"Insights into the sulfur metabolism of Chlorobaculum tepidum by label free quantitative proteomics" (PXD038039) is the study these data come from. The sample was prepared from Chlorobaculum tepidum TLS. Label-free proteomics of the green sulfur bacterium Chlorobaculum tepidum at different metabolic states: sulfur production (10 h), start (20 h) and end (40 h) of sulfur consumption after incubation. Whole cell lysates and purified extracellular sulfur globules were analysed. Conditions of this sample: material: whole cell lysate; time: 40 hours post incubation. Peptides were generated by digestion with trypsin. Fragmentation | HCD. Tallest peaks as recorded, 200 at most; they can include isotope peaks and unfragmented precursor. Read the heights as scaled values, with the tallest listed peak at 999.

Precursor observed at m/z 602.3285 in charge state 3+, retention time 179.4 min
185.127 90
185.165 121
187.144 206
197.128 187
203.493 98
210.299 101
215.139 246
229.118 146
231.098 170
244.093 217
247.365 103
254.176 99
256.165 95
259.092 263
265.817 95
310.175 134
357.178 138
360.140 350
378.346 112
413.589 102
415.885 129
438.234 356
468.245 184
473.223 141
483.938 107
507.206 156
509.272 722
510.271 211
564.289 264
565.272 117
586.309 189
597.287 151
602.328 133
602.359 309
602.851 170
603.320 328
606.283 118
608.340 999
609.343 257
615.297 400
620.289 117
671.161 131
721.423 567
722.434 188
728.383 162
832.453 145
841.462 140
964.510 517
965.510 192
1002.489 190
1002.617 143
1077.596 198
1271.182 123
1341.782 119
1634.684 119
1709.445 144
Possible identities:
1. AAITEEIIDQIVAAGYK (99%)
Modifications: none | Calculated monoisotopic mass: 1803.9618 Da | Precursor error: +1.0 ppm | Matched intensity: 66% | Protein's organism: Chlorobaculum tepidum
What each peak is: int AI (185.127), int IT-CO (187.144), int IT-H2O (197.128), int IT (215.139), int ID (229.118), int TE (231.098), int DQ (244.093), b3 (256.165), int EE (259.092), y2 (310.175), int IDQ (357.178), int TEE (360.140), y4 (438.234), b5-H2O (468.245), int ITEE (473.223), y5 (509.272), y5 13C (510.271), b6-H2O (597.287), precursor+++ (602.328), y6 (608.340), y6 13C (609.343), b6 (615.297), y7 (721.423), b7 (728.383), y8-NH3 (832.453), b8 (841.462), y9 (964.510), y9 13C (965.510), y10 (1077.596)